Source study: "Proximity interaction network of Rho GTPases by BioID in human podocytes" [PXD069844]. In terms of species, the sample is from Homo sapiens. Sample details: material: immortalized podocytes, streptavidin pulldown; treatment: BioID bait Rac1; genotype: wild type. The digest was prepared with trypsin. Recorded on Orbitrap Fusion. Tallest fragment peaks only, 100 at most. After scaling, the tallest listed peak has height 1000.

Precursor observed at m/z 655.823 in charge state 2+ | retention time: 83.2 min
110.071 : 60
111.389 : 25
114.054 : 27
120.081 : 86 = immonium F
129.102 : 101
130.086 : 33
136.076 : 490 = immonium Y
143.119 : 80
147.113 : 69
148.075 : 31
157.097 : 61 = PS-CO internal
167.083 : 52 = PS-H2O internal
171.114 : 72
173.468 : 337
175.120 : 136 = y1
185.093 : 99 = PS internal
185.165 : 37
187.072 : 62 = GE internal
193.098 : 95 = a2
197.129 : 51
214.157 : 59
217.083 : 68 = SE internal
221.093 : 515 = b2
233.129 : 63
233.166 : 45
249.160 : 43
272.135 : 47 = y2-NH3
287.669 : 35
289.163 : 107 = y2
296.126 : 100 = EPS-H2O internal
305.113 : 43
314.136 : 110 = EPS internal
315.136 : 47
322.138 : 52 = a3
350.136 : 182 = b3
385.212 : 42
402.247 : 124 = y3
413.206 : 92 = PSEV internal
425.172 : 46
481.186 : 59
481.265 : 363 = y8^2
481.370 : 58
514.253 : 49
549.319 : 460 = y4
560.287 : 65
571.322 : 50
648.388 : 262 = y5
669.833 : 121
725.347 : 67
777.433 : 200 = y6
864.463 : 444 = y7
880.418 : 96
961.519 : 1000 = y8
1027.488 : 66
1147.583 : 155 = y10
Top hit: YGEPSEVFINR
Certainty: 99%
Modified residues: none | Elemental formula: C59H87N15O19 | Intensity explained: 73% | Bonds covered: 10 of 10 | Organism: Homo sapiens